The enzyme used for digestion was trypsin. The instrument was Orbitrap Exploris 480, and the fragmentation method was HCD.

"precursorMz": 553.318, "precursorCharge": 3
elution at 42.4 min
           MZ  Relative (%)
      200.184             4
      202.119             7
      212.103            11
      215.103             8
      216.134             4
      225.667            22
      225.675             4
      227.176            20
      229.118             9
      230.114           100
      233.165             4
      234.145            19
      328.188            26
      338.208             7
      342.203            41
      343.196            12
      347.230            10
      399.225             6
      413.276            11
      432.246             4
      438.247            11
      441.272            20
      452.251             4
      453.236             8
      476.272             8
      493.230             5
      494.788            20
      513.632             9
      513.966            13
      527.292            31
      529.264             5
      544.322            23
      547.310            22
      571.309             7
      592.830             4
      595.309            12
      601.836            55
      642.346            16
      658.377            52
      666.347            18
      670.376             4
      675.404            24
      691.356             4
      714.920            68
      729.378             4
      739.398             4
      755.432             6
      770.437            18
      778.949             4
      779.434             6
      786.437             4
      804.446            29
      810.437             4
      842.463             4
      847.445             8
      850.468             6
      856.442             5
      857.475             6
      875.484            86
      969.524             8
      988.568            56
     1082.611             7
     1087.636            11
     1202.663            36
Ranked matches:
  TQLIDVIAEKAELSK [99%]
Mods: none
Formula: C73H128N18O25
Theoretical neutral mass: 1656.9298 Da
Observed mass: 1656.932 Da
Annotation: y2 at 234.15; y3 at 347.23; y4 at 476.27; y5 at 547.31; y6 at 675.40; y6^2 at 338.21; y7 at 804.45; y8 at 875.48; y8^2 at 438.25; y9 at 988.57; y9^2 at 494.79; y10 at 1087.64; y10^2 at 544.32; y11 at 1202.66; y11^2 at 601.84; y12^2 at 658.38; y13^2 at 714.92; y14^2 at 778.95; b2 at 230.11; b3 at 343.20; b5 at 571.31; b6 at 670.38; y2-H2O at 216.13; y7-H2O at 786.44; y8-H2O at 857.48; y11-H2O^2 at 592.83; y14-NH3^2 at 770.44; b2-H2O at 212.10; a2 at 202.12; int(DV) at 215.10; int(LI) at 227.18; int(ID) at 229.12; int(IDV) at 328.19; int(LID) at 342.20; int(DVIA) at 399.23; int(LIDV) at 441.27